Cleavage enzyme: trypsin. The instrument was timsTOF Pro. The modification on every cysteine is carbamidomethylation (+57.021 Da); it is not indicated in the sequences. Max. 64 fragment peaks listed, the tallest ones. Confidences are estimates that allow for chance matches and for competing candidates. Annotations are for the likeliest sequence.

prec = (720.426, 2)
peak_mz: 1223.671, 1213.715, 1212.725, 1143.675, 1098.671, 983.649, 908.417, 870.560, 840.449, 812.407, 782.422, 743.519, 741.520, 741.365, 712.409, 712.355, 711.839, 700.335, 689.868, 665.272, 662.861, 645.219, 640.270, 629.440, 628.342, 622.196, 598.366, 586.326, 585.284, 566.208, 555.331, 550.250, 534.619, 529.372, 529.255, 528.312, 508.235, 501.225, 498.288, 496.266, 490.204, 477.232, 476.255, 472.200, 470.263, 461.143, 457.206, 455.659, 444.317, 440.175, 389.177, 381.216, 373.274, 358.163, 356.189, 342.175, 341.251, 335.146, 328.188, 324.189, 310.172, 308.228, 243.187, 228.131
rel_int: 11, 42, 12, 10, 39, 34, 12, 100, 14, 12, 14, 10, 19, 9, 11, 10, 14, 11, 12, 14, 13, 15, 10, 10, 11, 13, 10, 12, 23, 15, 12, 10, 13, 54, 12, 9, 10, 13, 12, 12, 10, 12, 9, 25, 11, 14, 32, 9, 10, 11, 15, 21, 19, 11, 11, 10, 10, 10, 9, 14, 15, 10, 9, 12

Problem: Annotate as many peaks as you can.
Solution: 373.274 [y3 +ILK], 529.372 [y5 +GV], 741.520 [y7 +IV], 870.560 [y8 +E], 983.649 [y9 +I], 1098.671 [y10 +D], 1212.725 [y11 +N], 228.131 [b2 +NI], 342.175 [b3 +N], 457.206 [b4 +D], 812.407 [b7 +IEI], 440.175 [b4-NH3], 472.200 [internal NDIE]

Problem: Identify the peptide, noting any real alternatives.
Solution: NINDIEIVGVILK - very strong

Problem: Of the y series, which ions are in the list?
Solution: y3, y5, y7, y8, y9, y10 and y11.

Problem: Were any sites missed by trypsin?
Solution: Missed sites: 0.

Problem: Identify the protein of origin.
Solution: Uncharacterized protein LOC113098012 (LOC113098012, A0A6P6PDN0, Carassius auratus), residues 47 to 59.

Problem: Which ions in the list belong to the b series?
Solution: b2, b3, b4 and b7.